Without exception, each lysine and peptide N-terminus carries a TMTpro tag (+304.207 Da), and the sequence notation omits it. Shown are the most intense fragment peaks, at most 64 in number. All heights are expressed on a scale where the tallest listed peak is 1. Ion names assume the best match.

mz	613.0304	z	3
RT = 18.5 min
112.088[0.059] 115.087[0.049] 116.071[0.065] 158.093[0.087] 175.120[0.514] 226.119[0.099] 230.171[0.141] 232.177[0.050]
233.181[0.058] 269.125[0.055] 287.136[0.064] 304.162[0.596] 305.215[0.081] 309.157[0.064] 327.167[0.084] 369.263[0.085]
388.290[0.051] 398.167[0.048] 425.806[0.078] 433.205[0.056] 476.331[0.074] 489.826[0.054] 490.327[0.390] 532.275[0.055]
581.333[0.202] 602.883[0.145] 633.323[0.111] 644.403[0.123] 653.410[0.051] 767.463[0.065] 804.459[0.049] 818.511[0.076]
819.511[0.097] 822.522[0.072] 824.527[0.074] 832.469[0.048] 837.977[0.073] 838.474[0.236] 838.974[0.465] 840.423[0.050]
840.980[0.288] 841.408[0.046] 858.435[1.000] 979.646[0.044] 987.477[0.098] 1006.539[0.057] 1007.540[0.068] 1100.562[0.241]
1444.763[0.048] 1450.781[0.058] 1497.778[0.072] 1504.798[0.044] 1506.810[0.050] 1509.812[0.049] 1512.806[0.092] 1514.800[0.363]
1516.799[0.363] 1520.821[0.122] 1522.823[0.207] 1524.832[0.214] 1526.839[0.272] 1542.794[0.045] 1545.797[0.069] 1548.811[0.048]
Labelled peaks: 112.088 = imm R-NH3 | 158.093 = y1-NH3 | 175.120 = y1 | 226.119 = PQ internal | 287.136 = y2-NH3 | 304.162 = y2 | 305.215 = whole tag | 309.157 = PQT-H2O internal | 327.167 = PQT internal | 369.263 = b1^2 | 425.806 = b2^2 | 433.205 = y3 | 490.327 = b3^2 | 532.275 = y4 | 602.883 = b5^2 | 633.323 = y5 | 644.403 = b6-H2O^2 | 653.410 = b6^2 | 767.463 = b8^2 | 840.423 = y7-H2O | 841.408 = y7-NH3 | 858.435 = y7 | 979.646 = b3 | 987.477 = y8 | 1100.562 = y9
Candidate: KLEPQTVEER
Posterior probability: 99%
Elemental formula: C68[13C]14H139N17[15N]4O25; Calculated mass: 1836.0602 Da; Backbone bonds with an ion: 8 of 9; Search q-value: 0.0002; Organism: Mus musculus; Order taken from the database: P4-Q5

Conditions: Source organism: Mus musculus. Proteolytic enzyme: trypsin. Note that the data were acquired on Q Exactive HF with HCD fragmentation.